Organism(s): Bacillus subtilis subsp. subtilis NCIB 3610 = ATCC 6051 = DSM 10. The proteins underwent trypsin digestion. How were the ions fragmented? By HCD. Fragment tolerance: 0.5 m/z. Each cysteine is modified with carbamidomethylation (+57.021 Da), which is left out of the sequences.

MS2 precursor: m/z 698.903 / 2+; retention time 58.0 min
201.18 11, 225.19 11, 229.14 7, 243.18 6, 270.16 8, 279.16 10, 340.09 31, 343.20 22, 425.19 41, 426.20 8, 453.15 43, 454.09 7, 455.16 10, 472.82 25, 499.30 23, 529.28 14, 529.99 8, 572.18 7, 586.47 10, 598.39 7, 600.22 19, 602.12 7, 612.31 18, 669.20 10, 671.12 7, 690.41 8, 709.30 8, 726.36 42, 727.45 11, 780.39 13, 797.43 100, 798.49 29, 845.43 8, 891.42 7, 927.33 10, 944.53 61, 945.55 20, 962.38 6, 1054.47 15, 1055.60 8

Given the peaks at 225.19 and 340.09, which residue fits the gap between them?
The residue mass of aspartate (D) is 115.03, which matches the gap of 114.90.

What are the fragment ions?
m/z 343.20: y(3) +PVK
m/z 499.30: y(4) +R
m/z 612.31: y(5) +L
m/z 726.36: y(6) +N
m/z 797.43: y(7) +A
m/z 944.53: y(8) +F
m/z 472.82: y(8)(2+)
m/z 529.28: y(9)(2+) +L
m/z 225.19: b(2) +[Gln->pyro-Glu]-QL
m/z 340.09: b(3) +D
m/z 453.15: b(4) +L
m/z 600.22: b(5) +F
m/z 1054.47: b(9)
m/z 229.14: y(2)-NH3
m/z 709.30: y(6)-NH3
m/z 780.39: y(7)-NH3
m/z 425.19: a(4)
m/z 572.18: a(5)
m/z 454.09: b(4)+i
m/z 727.45: y(6)+i
m/z 798.49: y(7)+i
m/z 945.55: y(8)+i
m/z 1055.60: b(9)+i

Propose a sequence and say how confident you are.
{"[Gln->pyro-Glu]-QLDLFANLRPVK": 0.99}